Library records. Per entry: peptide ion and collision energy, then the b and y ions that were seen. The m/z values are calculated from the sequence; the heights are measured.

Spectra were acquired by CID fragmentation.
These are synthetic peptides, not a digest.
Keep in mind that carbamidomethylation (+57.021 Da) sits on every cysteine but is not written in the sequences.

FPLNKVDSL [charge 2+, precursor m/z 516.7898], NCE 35
219.134 50 y2
245.128 90 b2
334.161 20 y3
358.213 40 b3
394.729 200 y7^2+
407.727 50 b7^2+
433.229 20 y4
443.256 999 y8^2+
451.243 150 b8^2+
472.255 20 b4
561.324 40 y5
600.350 30 b5
675.367 200 y6
699.419 50 b6
788.451 350 y7
814.446 100 b7
885.504 80 y8
901.478 30 b8

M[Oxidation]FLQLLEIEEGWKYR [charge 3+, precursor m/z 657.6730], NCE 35
295.111 77 b2
326.682 13 y4^2+
338.182 26 y2
355.193 26 y5^2+
408.195 115 b3
419.714 26 y6^2+
466.277 26 y3
484.235 26 y7^2+
536.254 26 b4
540.777 77 y8^2+
605.299 115 y9^2+
649.338 64 b5
661.841 38 y10^2+
709.378 51 y5
718.383 320 y11^2+
762.422 13 b6
782.412 628 y12^2+
838.954 999 y13^2+
891.464 13 b7
912.488 154 y14^2+
967.463 26 y7
1080.547 26 y8

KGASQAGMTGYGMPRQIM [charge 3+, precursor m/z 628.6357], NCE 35
263.142 30 y2
322.681 100 y5^2+
344.193 20 b4
388.201 30 y6^2+
391.201 20 y3
416.703 90 b9^2+
445.213 30 b10^2+
472.251 30 b5
498.244 90 y8^2+
526.754 150 y9^2+
543.289 50 b6
547.302 80 y4
555.256 230 b12^2+
577.278 50 y10^2+
600.310 230 b7
620.776 260 b13^2+
642.799 20 y11^2+
644.355 759 y5
669.302 30 b14^2+
671.309 10 y12^2+
706.828 30 y13^2+
731.350 50 b8
747.353 50 b15^2+
770.857 30 y14^2+
775.395 80 y6
811.382 360 b16^2+
814.373 30 y15^2+
832.417 240 y7
849.892 30 y16^2+
867.924 999 b17^2+
878.402 130 y17^2+
889.420 50 b10
995.480 20 y8
1052.483 40 b11
1109.504 50 b12
1240.545 40 b13

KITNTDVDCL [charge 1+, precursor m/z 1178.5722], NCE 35
457.277 20 b4
506.228 10 y4
558.325 40 b5
621.255 10 y5
673.352 270 b6
722.303 30 y6
772.420 310 b7
836.345 30 y7
887.447 999 b8
937.393 110 y8
1047.478 260 b9
1050.477 50 y9